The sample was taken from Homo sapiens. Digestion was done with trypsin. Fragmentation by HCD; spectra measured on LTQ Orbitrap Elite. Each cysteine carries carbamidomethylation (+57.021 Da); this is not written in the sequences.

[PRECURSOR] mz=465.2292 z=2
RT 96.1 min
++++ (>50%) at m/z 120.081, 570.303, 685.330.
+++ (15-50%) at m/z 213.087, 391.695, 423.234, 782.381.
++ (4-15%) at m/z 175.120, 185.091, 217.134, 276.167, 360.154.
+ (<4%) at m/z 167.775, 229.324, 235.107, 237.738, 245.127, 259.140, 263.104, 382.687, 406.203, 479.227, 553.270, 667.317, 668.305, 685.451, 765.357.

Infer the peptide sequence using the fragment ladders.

The precursor at m/z 465.2292, charge 2+, has a neutral mass of 928.444 Da.

Series: y; read from: C-terminus; start: water plus a proton (19.018):
y1 175.120: +156.102 = R
y2 276.167: +101.047 = T
y3 423.234: +147.067 = F
y4 570.303: +147.069 = F
y5 685.330: +115.027 = D
y6 782.381: +97.051 = P
MH+ minus the last y ion: 147.07 = F

b series, N-terminal end first, starting from the mass of a proton (1.007):
b2 245.127: +244.120 = possibly F + P, or L/I + M
b3 360.154: +115.027 = D

The peptide comes out as FPDFFTR, calculated mass 928.444 Da.

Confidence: 0.99
Identified fragments:
immonium F: 120.08
y1: 175.12
int PD-CO: 185.09
int PD: 213.09
a2: 217.13
int DF-CO: 235.11
b2: 245.13
y2-NH3: 259.14
int DF: 263.10
y2: 276.17
b3: 360.15
y6-H2O++: 382.69
y6++: 391.70
y3: 423.23
y4-NH3: 553.27
y4: 570.30
y5-H2O: 667.32
y5-NH3: 668.31
y5: 685.33
y6-NH3: 765.36
y6: 782.38